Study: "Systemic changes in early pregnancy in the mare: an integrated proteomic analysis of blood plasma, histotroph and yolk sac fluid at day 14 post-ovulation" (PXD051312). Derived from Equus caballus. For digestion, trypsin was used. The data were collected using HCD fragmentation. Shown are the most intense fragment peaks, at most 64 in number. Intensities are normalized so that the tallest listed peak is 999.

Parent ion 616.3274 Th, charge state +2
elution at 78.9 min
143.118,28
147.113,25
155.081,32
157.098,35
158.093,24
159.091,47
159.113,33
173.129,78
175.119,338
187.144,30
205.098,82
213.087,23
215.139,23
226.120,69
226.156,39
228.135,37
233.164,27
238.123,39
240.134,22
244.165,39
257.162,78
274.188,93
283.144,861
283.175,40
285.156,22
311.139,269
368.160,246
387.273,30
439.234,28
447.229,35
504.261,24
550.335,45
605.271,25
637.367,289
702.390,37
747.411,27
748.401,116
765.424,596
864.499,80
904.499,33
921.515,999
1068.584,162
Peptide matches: {"YFGVQSYIVR": "very strong"}
Modified residues: none
Precursor mass error: +0.4 ppm
Matched intensity: 85%
Species: Equus caballus
Neutral mass: 1230.640 Da
Order taken from the database: none
Fragment assignments:
143.118,28 "?"
147.113,25 "?"
155.081,32 "?"
157.098,35 "GV internal"
158.093,24 "y1-NH3+"
159.091,47 "?"
159.113,33 "?"
173.129,78 "?"
175.119,338 "y1+"
187.144,30 "?"
205.098,82 "FG internal"
213.087,23 "?"
215.139,23 "?"
226.120,69 "?"
226.156,39 "?"
228.135,37 "VQ internal"
233.164,27 "?"
238.123,39 "?"
240.134,22 "?"
244.165,39 "?"
257.162,78 "y2-NH3+"
274.188,93 "y2+"
283.144,861 "a2+"
283.175,40 "?"
285.156,22 "GVQ internal"
311.139,269 "b2+"
368.160,246 "b3+"
387.273,30 "y3+"
439.234,28 "?"
447.229,35 "?"
504.261,24 "?"
550.335,45 "y4+"
605.271,25 "?"
637.367,289 "y5+"
702.390,37 "?"
747.411,27 "y6-H2O+"
748.401,116 "y6-NH3+"
765.424,596 "y6+"
864.499,80 "y7+"
904.499,33 "?"
921.515,999 "y8+"
1068.584,162 "y9+"